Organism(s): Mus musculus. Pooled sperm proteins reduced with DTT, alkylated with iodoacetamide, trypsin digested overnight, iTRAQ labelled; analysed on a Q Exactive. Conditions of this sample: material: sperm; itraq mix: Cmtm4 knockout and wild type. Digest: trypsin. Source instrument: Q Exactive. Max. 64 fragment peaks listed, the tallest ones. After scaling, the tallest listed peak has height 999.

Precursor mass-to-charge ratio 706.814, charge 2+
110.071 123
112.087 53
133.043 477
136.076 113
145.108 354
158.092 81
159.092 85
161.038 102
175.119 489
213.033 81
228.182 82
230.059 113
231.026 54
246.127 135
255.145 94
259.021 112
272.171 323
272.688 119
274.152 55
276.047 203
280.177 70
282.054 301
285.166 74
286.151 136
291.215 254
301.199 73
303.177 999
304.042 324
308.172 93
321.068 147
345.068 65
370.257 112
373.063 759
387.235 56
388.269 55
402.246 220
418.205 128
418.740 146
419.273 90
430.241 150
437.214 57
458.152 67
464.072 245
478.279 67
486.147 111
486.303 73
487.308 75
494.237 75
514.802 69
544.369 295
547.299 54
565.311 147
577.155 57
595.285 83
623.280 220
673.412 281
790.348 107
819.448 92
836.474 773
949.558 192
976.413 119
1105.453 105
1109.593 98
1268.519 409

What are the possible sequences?
[+144.1021]-YEGEWADDQR [99%]

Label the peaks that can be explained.
* 112.087 = immonium R-NH3
* 136.076 = immonium Y
* 145.108 = tag ion
* 158.092 = y1-NH3
* 159.092 = immonium W
* 175.119 = y1
* 280.177 = a1
* 285.166 = y2-H2O
* 286.151 = y2-NH3
* 303.177 = y2
* 308.172 = b1
* 418.205 = y3
* 437.214 = b2
* 494.237 = b3
* 595.285 = a4
* 623.280 = b4
* 790.348 = y6
* 976.413 = y8
* 1105.453 = y9

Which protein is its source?
Radial spoke head 1 homolog (Rsph1, Q8VIG3), residues 90 to 99.

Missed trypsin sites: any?
Count: 0.

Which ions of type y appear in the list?
y1, y2, y3, y6, y8 and y9.